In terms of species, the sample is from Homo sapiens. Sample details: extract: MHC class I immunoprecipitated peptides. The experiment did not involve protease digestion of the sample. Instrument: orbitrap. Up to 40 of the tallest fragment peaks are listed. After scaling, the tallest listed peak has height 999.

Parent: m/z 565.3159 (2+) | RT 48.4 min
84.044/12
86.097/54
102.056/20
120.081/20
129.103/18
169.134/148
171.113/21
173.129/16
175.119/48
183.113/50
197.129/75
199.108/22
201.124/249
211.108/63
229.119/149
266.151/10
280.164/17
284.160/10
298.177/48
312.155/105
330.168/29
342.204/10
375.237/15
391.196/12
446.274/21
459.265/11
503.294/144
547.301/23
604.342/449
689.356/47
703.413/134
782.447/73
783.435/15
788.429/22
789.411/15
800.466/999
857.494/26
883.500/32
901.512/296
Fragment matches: y1 +R 175.119, y3 +SL 375.237, y4 +A 446.274, y5 +G 503.294, y6 +T 604.342, y7 +V 703.413, y8 +P 800.466, y9 +T 901.512, b2 +EV 229.119, b3 +T 330.168, y8-18 782.447, y8-17 783.435, y9-18 883.500, b2-18 211.108, b3-18 312.155, a1 102.056, a2 201.124, int PV-28 169.134, int TP-28 171.113, int PV 197.129, int TP 199.108, int VTP-18 280.164, int VTP 298.177, imm. E-18 84.044, imm. L/I 86.097
Top candidate: EVTPVTGASLR
Match probability: 99%
Chemical formula: C48H84N14O17
Precursor error: +3.0 ppm
Matched intensity: 92%
Backbone bonds with an ion: 8 of 10
From protein: Double-stranded RNA-specific adenosine deaminase (ADAR, P55265)
Protein's organism: Homo sapiens
Order not shown by the fragments: E1-V2, S9-L10